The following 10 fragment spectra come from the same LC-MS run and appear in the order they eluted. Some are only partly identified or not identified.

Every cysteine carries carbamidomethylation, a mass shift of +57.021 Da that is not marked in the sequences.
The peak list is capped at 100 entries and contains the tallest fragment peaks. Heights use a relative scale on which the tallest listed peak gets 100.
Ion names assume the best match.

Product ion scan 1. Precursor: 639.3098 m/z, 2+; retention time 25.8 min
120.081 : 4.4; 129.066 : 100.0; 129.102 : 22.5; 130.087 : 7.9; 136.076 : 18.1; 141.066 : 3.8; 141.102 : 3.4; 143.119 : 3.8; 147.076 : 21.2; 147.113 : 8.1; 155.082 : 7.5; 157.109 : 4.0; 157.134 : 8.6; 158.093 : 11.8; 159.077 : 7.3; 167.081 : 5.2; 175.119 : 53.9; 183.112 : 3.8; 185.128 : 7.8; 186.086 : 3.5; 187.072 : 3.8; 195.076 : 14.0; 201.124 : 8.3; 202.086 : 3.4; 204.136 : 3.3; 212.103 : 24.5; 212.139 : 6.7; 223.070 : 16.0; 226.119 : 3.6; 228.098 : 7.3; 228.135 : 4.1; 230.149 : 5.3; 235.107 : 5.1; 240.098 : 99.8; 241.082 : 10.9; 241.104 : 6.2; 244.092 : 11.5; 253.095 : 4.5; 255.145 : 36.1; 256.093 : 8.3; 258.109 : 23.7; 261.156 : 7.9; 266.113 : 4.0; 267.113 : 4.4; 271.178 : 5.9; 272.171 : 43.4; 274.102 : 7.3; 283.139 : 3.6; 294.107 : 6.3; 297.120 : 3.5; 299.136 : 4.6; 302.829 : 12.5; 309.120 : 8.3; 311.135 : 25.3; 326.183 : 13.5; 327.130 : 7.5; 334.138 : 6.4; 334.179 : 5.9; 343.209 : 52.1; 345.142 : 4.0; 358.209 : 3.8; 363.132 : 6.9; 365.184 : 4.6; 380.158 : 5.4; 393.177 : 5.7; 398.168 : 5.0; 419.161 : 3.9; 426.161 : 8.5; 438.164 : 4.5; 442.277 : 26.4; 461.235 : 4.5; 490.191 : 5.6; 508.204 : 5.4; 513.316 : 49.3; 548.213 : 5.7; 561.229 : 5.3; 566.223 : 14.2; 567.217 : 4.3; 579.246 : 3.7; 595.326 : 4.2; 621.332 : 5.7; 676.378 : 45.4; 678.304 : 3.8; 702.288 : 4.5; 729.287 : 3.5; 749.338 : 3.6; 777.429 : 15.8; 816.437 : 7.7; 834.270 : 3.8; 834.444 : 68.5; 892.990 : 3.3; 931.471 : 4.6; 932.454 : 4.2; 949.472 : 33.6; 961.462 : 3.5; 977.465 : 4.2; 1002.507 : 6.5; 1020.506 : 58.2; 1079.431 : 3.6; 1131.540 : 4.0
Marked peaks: Y immonium at 136.08; int GT-H2O at 141.07; y(1)-H2O at 157.11; y(1)-NH3 at 158.09; int GT at 159.08; y(1) at 175.12; int AD at 187.07; int YA at 235.11; b(2)-H2O at 240.10; b(2)-NH3 at 241.08; int ADG at 244.09; y(2)-NH3 at 255.15; int DGT-H2O at 256.09; b(2) at 258.11; y(2) at 272.17; int DGT at 274.10; b(3)-H2O at 311.14; y(3)-NH3 at 326.18; y(3) at 343.21; int ADGT at 345.14; int GTYA at 393.18; b(4)-H2O at 426.16; y(4) at 442.28; y(5) at 513.32; y(6) at 676.38; y(7) at 777.43; y(8)-H2O at 816.44; y(8) at 834.44; y(9)-H2O at 931.47; y(9)-NH3 at 932.45; y(9) at 949.47; y(10)-H2O at 1002.51; y(10) at 1020.51; y(11)-NH3 at 1131.54
Best match: EQADGTYAVAPR
Estimated probability: 0.99
Monoisotopic mass: 1276.6048 Da
Residues the ladder does not order: E1-Q2

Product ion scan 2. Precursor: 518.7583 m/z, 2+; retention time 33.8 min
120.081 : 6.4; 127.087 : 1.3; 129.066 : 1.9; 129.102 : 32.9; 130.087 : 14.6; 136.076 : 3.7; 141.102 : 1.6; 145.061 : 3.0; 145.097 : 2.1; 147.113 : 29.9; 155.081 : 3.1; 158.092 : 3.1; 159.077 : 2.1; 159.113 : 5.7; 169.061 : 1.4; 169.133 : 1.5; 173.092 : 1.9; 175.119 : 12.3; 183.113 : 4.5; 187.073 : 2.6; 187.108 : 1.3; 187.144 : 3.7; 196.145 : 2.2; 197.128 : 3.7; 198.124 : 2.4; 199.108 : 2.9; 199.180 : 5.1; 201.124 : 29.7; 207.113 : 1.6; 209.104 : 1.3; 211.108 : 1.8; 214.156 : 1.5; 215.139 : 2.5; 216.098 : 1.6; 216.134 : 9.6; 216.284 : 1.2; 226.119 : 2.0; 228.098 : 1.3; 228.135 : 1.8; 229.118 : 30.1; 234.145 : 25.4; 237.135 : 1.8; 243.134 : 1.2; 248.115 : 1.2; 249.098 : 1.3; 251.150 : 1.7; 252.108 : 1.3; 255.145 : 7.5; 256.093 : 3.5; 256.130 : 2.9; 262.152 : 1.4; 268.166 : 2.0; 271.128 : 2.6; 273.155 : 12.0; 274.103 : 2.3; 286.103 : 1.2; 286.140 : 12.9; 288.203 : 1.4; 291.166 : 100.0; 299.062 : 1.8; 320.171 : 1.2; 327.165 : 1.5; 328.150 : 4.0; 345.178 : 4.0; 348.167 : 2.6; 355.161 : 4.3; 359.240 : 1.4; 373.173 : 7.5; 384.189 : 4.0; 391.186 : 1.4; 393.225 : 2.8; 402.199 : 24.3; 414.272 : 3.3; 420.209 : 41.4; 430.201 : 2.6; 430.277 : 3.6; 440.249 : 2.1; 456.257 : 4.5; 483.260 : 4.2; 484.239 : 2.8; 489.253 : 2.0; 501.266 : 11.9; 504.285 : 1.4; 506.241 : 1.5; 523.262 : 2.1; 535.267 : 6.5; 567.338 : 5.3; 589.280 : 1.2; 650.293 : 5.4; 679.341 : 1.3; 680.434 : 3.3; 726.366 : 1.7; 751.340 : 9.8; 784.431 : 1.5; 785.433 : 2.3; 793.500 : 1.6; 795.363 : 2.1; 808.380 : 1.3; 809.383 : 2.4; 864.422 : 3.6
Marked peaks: a(2) at 145.10; b(2)-H2O at 155.08; y(1)-NH3 at 158.09; b(2) at 173.09; y(1) at 175.12; y(2) at 262.15; b(3)-H2O at 268.17; b(5)-H2O at 484.24; y(4) at 535.27; y(5) at 650.29; y(6) at 751.34; y(7) at 864.42
Best match: ATLTDCLSR
Estimated probability: 0.90
Monoisotopic mass: 1035.5019 Da
Residues the ladder does not order: A1-T2, C6-L7
Looks chimeric with: LNHSATHLLHAALR, charge 3, m/z 518.63; its peaks: b(2) at 228.14; y(2) at 288.20; y(3) at 359.24; y(4) at 430.28; b(5) at 523.26; y(5) at 567.34; y(7) at 793.50

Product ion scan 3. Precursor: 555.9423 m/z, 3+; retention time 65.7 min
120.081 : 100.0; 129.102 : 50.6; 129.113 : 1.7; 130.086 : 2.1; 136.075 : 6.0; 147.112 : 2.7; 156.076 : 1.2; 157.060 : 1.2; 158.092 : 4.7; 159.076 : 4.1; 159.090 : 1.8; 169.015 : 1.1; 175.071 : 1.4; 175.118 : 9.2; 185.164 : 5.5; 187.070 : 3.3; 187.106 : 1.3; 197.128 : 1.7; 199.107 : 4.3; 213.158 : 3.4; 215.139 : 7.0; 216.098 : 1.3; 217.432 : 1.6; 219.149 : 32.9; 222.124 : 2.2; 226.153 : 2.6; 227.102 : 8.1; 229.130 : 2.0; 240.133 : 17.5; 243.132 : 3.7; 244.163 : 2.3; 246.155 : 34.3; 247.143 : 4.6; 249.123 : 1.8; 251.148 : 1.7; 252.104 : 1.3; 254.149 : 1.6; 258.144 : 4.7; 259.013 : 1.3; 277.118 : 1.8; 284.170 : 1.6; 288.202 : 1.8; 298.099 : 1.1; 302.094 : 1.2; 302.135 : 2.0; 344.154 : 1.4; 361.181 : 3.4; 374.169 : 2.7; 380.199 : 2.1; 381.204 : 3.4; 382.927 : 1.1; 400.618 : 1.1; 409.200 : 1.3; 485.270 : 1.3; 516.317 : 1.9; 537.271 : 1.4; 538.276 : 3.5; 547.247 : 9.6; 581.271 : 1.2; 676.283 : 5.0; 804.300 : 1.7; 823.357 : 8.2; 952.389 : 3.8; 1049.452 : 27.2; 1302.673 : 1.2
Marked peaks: F immonium at 120.08; R immonium at 129.11; y(1)-NH3 at 158.09; int EG-CO at 159.08; y(1) at 175.12; int VI-CO at 185.16; int EG at 187.07; int PE-CO at 199.11; int VI at 213.16; int IE-CO at 215.14; a(2) at 219.15; int KP at 226.15; int PE at 227.10; b(2)-H2O at 229.13; int EK-H2O at 240.13; int IE at 243.13; y(2) at 246.16; b(2) at 247.14; int EF-CO at 249.12; int EK at 258.14; int EF at 277.12; y(3)-NH3 at 344.15; y(3) at 361.18; int PEF at 374.17; y(5) at 547.25; y(6) at 676.28; y(7) at 823.36; y(8) at 952.39; y(9) at 1049.45
Best match: FVIEKPEFEGEDAR
Estimated probability: 0.99
Monoisotopic mass: 1664.8046 Da
Residues the ladder does not order: F1-V2, I3-K5, G10-E11

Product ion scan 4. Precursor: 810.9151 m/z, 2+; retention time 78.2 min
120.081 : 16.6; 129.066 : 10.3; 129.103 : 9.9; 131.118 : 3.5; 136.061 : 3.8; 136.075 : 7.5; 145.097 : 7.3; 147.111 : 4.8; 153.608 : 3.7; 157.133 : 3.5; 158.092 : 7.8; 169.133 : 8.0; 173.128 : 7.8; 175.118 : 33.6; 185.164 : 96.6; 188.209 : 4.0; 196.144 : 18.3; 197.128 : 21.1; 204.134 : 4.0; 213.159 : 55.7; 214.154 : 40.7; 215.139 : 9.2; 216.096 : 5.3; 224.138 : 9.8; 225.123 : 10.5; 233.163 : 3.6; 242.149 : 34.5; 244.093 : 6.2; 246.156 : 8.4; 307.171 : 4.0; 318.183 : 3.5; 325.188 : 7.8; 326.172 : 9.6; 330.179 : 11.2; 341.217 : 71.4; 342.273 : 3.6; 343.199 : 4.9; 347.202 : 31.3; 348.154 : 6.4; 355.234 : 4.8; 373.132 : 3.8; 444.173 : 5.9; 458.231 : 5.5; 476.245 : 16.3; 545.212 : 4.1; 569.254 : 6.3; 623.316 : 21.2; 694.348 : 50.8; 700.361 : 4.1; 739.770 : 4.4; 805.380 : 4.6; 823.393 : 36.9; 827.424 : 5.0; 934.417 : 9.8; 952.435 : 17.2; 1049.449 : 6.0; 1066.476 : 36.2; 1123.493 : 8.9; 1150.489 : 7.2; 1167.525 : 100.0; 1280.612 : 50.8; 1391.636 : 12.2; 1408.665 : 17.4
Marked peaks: F immonium at 120.08; y(1)-NH3 at 158.09; y(1) at 175.12; a(2) at 185.16; int IT-H2O at 197.13; b(2) at 213.16; int IQ-CO at 214.15; int IT at 215.14; int TN at 216.10; int IQ at 242.15; int NE at 244.09; y(2) at 246.16; int QIT-H2O at 325.19; y(3)-NH3 at 330.18; b(3) at 341.22; int QIT at 343.20; y(3) at 347.20; int EAF at 348.15; int IQI at 355.23; int NEE at 373.13; int NEEA at 444.17; y(4)-H2O at 458.23; y(4) at 476.25; y(5) at 623.32; y(6) at 694.35; y(7)-H2O at 805.38; y(7) at 823.39; y(8)-H2O at 934.42; y(8) at 952.44; y(9)-NH3 at 1049.45; y(9) at 1066.48; y(10)-NH3 at 1150.49; y(10) at 1167.53; y(11) at 1280.61; y(12)-NH3 at 1391.64; y(12) at 1408.67
Best match: VIQITNEEAFETAR
Estimated probability: 0.99
Monoisotopic mass: 1619.8155 Da
Residues the ladder does not order: V1-I2

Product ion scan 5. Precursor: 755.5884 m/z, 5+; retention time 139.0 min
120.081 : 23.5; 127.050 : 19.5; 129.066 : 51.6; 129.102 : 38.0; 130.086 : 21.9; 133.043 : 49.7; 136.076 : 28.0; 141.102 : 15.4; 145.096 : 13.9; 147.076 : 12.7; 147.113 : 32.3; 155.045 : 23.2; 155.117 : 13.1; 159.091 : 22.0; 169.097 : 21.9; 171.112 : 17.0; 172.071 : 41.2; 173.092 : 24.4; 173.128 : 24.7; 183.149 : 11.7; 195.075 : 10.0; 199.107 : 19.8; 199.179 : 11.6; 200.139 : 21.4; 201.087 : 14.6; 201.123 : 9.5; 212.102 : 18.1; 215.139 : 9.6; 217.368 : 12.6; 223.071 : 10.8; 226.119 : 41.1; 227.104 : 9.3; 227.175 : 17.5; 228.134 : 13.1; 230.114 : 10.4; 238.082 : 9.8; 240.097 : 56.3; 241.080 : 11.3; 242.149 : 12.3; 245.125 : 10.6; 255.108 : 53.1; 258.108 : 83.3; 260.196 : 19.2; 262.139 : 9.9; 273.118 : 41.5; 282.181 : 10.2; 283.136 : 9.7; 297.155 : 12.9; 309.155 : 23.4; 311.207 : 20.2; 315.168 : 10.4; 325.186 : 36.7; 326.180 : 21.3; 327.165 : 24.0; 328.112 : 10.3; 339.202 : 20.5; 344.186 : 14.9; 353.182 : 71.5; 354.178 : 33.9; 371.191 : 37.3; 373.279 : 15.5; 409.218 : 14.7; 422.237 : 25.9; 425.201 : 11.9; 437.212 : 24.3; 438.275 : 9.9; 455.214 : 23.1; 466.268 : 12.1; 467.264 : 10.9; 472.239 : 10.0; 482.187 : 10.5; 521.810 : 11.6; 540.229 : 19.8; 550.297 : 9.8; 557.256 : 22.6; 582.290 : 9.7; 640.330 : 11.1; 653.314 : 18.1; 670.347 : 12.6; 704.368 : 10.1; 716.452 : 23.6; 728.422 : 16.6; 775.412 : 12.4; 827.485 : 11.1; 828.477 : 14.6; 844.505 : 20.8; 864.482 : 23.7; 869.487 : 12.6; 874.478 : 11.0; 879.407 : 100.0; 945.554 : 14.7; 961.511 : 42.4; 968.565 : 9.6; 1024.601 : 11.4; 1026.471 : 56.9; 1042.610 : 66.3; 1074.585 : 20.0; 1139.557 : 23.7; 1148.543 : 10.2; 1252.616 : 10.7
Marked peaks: y(1)-H2O at 129.10; y(1)-NH3 at 130.09; C(cam) immonium at 133.04; Y immonium at 136.08; y(1) at 147.11; b(2)-NH3 at 155.05; b(2) at 172.07; int PAG at 226.12; int AGI at 242.15; a(3) at 245.13; b(3)-H2O at 255.11; y(2) at 260.20; b(3) at 273.12; int LPA at 282.18; int PTQ-H2O at 309.16; int PTQ at 327.17; int QLP at 339.20; b(4)-H2O at 354.18; y(3) at 373.28; int QTEI at 472.24; y(9)^2+ at 521.81; int PTQTE at 557.26; b(6)-NH3 at 582.29; int PVEHQL at 704.37; y(6) at 716.45; y(7)-NH3 at 827.49; y(7) at 844.51; y(8) at 945.55; y(9)-H2O at 1024.60; y(9) at 1042.61
Best match: GNTVNLSVGYSHPVEHQLPAGITAECPTQTEILLK
Estimated probability: 0.90
Monoisotopic mass: 3772.9094 Da
Residues the ladder does not order: G1-N2, V4-C26, T30-I32
Looks chimeric with: EQIIFPEIDYDK, charge 2, m/z 755.38; its peaks: b(2) at 258.11; y(2) at 262.14; b(3) at 371.19; y(3) at 425.20; y(4) at 540.23; y(5) at 653.31; y(7) at 879.41; y(8) at 1026.47; y(9) at 1139.56

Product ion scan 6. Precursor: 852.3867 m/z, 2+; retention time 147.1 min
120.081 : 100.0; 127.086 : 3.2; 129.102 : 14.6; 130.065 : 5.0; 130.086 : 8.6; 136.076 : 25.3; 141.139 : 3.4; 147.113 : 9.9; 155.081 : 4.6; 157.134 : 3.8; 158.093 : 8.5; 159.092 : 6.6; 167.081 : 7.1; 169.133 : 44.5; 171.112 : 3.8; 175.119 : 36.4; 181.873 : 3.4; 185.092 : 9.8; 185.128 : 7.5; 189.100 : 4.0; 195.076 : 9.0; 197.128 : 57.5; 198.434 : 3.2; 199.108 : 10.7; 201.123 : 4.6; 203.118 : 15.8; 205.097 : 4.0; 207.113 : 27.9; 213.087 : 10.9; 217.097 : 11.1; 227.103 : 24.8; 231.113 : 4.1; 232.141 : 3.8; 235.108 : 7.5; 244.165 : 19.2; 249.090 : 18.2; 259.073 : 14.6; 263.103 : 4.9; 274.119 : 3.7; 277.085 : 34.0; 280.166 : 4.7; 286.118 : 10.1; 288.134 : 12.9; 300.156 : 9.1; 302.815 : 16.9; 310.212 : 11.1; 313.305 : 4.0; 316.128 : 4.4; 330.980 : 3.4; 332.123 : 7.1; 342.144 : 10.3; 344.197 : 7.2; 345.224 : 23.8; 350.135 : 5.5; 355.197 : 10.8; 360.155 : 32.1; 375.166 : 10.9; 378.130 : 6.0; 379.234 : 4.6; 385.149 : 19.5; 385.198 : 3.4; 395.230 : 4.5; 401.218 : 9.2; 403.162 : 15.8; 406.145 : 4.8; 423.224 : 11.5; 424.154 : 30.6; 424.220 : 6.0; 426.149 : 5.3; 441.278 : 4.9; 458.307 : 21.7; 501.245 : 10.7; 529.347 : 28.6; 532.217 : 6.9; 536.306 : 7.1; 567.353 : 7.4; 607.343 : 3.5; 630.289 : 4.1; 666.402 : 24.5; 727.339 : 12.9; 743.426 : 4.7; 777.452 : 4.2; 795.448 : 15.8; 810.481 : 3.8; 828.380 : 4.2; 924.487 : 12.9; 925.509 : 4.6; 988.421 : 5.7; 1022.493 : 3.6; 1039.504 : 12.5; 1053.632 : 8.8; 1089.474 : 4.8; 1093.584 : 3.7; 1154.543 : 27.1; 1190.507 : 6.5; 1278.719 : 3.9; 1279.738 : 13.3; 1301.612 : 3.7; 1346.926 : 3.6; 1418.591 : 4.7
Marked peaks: F immonium at 120.08; y(1)-NH3 at 158.09; y(1) at 175.12; a(3) at 288.13; b(3) at 316.13; int SFD-H2O at 332.12; y(3) at 345.22; int SFD at 350.14; a(4) at 375.17; int FDD at 378.13; b(4)-H2O at 385.15; b(4) at 403.16; y(4)-NH3 at 441.28; y(4) at 458.31; y(5) at 529.35; b(5)-H2O at 532.22; y(6) at 666.40; y(7) at 795.45; y(8) at 924.49; y(9)-NH3 at 1022.49; y(10) at 1154.54; y(11) at 1301.61
Best match: (-17.03)-QGFSFDDEEHALGLR
Estimated probability: 0.99
Monoisotopic mass: 1702.7587 Da
Residues the ladder does not order: Q1-F3, G13-L14

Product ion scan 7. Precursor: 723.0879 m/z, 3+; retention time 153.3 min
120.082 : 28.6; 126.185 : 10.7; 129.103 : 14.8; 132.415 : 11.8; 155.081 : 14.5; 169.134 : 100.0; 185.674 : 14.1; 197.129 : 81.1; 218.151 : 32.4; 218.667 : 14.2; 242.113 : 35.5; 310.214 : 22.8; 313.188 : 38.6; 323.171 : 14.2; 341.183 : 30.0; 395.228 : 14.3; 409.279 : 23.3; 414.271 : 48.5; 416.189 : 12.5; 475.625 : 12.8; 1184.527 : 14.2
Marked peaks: y(1)-H2O at 129.10; y(2) at 218.15; b(3) at 242.11; int PVI at 310.21; a(4) at 313.19; b(4)-H2O at 323.17; b(4) at 341.18; int VPVI at 409.28; y(4) at 414.27
Best match: SGPVVPVIVINHIEEAVPVAK
Estimated probability: 0.60

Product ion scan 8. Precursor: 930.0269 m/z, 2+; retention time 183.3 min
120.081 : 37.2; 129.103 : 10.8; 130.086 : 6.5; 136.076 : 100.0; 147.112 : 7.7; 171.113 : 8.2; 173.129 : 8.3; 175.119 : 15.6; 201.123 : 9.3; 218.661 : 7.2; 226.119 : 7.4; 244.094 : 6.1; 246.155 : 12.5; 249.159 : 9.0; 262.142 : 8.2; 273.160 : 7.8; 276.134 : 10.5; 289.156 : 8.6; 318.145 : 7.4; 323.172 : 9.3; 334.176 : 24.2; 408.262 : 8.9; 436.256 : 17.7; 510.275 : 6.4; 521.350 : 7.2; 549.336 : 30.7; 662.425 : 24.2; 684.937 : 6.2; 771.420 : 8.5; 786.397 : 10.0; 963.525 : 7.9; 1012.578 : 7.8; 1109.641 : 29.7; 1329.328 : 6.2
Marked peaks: F immonium at 120.08; y(1)-H2O at 129.10; y(1)-NH3 at 130.09; Y immonium at 136.08; y(1) at 147.11; b(2) at 171.11; int PQ at 226.12; y(2) at 262.14; int PPQ at 323.17; b(3) at 334.18; int PPQI at 436.26; int PPQIL at 549.34; int PPQILI at 662.43; y(8) at 1012.58; y(9) at 1109.64
Best match: IGYIGFVPPQILIWDK
Estimated probability: 0.90
Monoisotopic mass: 1858.0393 Da
Residues the ladder does not order: I1-G2, I4-V7, P9-W14

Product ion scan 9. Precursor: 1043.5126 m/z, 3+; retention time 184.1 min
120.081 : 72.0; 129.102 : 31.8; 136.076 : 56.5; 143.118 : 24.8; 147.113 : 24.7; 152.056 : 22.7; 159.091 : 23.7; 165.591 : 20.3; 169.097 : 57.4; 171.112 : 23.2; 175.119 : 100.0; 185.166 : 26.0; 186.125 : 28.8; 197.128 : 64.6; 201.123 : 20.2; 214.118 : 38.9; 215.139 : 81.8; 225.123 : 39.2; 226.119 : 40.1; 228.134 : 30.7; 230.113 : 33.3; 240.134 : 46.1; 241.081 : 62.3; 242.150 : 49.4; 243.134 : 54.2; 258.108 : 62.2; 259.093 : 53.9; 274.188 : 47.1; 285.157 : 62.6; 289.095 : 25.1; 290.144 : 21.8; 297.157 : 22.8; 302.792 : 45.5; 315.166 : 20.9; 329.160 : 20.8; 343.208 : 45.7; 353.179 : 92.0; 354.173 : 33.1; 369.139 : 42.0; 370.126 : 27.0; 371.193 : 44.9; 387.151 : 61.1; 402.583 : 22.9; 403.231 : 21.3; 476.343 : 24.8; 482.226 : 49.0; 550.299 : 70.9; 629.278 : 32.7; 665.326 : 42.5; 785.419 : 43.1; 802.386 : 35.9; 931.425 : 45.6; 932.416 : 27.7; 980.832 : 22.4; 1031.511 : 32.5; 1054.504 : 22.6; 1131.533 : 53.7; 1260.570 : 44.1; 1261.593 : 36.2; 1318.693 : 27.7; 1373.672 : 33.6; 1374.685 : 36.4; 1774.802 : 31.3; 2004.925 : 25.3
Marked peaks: F immonium at 120.08; y(1) at 175.12; a(2) at 215.14; b(2)-H2O at 225.12; b(2) at 243.13; int GIN at 285.16; y(2) at 290.14; int NVT-H2O at 297.16; int NVT at 315.17; b(3)-H2O at 353.18; int QEE-H2O at 369.14; b(3) at 371.19; int QEE at 387.15; y(3) at 403.23; b(4)-H2O at 482.23; y(4) at 550.30; b(5) at 629.28; y(5) at 665.33; y(6) at 802.39; y(7) at 931.43; y(9) at 1131.53; y(11) at 1373.67; y(11) M+1 at 1374.69
Best match: ELQEEIGINVTQCQLLETVEHDFIDR
Estimated probability: 0.99
Monoisotopic mass: 3127.5132 Da
Residues the ladder does not order: E1-L2, I6-L15, L16-E17, T18-V19

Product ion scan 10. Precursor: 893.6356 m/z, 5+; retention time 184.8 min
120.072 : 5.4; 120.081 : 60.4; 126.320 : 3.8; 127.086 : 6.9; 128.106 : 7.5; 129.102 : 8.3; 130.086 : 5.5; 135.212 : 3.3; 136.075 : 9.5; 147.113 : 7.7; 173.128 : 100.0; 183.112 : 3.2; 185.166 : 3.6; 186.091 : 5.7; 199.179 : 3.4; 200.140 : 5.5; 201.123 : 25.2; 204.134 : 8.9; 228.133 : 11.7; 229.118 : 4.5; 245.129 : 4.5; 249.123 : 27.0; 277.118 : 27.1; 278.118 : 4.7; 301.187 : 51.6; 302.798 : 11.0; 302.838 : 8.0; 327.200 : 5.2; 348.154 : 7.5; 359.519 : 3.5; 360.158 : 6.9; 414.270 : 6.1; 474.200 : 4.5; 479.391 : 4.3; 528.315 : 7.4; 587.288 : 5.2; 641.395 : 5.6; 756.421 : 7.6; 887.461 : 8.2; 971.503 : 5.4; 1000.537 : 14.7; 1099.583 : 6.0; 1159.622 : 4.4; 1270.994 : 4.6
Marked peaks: F immonium at 120.08; y(1)-H2O at 129.10; y(1)-NH3 at 130.09; Y immonium at 136.08; y(1) at 147.11; a(2) at 173.13; b(2)-H2O at 183.11; int NI-CO at 200.14; b(2) at 201.12; y(2) at 204.13; int NI at 228.13; int DI at 229.12; int IM at 245.13; int FE-CO at 249.12; int FE at 277.12; y(3) at 301.19; int NLV at 327.20; int FEA at 348.15; int IMD at 360.16; y(4) at 414.27; int MDIN at 474.20; y(5) at 528.32; y(6) at 641.40; y(7) at 756.42; y(8) at 887.46; y(9) at 1000.54
Best match: SIFEAEGYIVHEATDGNEMHNILSDHDINLVIMDINLPGK
Estimated probability: 0.90
Monoisotopic mass: 4463.1414 Da
Residues the ladder does not order: S1-I2, F3-V31

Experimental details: The study's record names Candida albicans and Proteus mirabilis HI4320. The peptides result from digestion with trypsin. Acquired on Q Exactive HF.